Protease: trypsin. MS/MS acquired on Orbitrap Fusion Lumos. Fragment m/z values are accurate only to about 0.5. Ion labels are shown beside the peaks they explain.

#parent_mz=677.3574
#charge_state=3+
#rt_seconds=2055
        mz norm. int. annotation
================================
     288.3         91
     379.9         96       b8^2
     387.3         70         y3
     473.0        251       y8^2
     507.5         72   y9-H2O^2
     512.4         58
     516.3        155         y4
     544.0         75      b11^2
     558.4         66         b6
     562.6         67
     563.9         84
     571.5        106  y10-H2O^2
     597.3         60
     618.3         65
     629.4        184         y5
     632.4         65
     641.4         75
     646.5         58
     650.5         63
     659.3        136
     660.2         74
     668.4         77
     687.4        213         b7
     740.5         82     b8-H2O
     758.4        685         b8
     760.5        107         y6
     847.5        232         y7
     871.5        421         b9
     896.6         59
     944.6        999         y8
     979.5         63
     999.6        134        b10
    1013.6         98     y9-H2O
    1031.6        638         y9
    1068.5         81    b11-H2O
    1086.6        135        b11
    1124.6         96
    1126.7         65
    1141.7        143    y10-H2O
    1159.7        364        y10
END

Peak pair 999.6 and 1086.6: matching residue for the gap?
Observed difference: 87.0. Matching residue: serine (S). Residue mass: 87.0.

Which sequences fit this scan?
KEGGSVEAIQSPSMLELVR, 99%

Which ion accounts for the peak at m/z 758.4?
The peak at m/z 758.4 belongs to b8, i.e. the first 8 residues (KEGGSVEA), charge 1+.

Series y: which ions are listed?
y3, y4, y5, y6, y7, y8, y9 and y10.